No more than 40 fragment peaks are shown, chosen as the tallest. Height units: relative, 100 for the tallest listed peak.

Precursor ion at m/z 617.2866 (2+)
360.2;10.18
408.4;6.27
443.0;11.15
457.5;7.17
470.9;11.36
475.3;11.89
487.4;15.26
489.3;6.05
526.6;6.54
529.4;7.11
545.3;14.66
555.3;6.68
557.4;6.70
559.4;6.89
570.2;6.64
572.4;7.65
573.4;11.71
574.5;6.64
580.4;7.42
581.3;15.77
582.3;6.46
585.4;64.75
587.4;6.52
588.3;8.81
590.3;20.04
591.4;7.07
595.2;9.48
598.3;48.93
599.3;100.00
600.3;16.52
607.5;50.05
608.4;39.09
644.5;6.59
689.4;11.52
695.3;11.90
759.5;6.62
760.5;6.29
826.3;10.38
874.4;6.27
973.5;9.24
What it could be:
1) LM[Oxidation]FHVDN[Deamidated]GAGR [0.98]
Mods: oxidation on M2 and deamidation on N7 | Chemical formula: C52H80N16O17S | Mass error: -1.7 ppm | Explained intensity: 23% | Cleavages seen: 6 of 10 | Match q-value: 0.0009 | Protein match: Laminin subunit alpha-2 (LAMA2, P24043) | Residues: 2997-3007 | Protein's organism: Homo sapiens | Precursor neutral mass: 1232.559 Da
Matched peaks:
360.2;10.18 = y4
408.4;6.27 = b3
443.0;11.15 = unknown
457.5;7.17 = unknown
470.9;11.36 = unknown
475.3;11.89 = y5
487.4;15.26 = y9^2
489.3;6.05 = unknown
526.6;6.54 = unknown
529.4;7.11 = unknown
545.3;14.66 = b4
555.3;6.68 = unknown
557.4;6.70 = unknown
559.4;6.89 = unknown
570.2;6.64 = unknown
572.4;7.65 = y6-18
573.4;11.71 = unknown
574.5;6.64 = unknown
580.4;7.42 = unknown
581.3;15.77 = unknown
582.3;6.46 = unknown
585.4;64.75 = unknown
587.4;6.52 = unknown
588.3;8.81 = unknown
590.3;20.04 = y6
591.4;7.07 = y6 iso1
595.2;9.48 = unknown
598.3;48.93 = unknown
599.3;100.00 = unknown
600.3;16.52 = unknown
607.5;50.05 = unknown
608.4;39.09 = unknown
644.5;6.59 = b5
689.4;11.52 = y7
695.3;11.90 = unknown
759.5;6.62 = b6
760.5;6.29 = unknown
826.3;10.38 = y8
874.4;6.27 = b7
973.5;9.24 = y9

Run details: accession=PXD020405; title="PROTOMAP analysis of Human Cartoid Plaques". The origin of the sample is Homo sapiens. 100 µg protein extract separated on 10% SDS-PAGE; each lane cut into 22 bands, in-gel trypsin digestion; label-free LC-MS/MS on LTQ or LTQ Orbitrap Velos. Sample conditions: material: carotid atherosclerotic plaque tissue; clinical group: carotid atherosclerosis; method: SDS-PAGE in-gel tryptic digest, label-free LC-MS/MS; fraction: gel band 7. The protein sample was treated with trypsin for digestion. Fragmentation mode: CID. The fragment scans are low resolution (about ±0.5 m/z).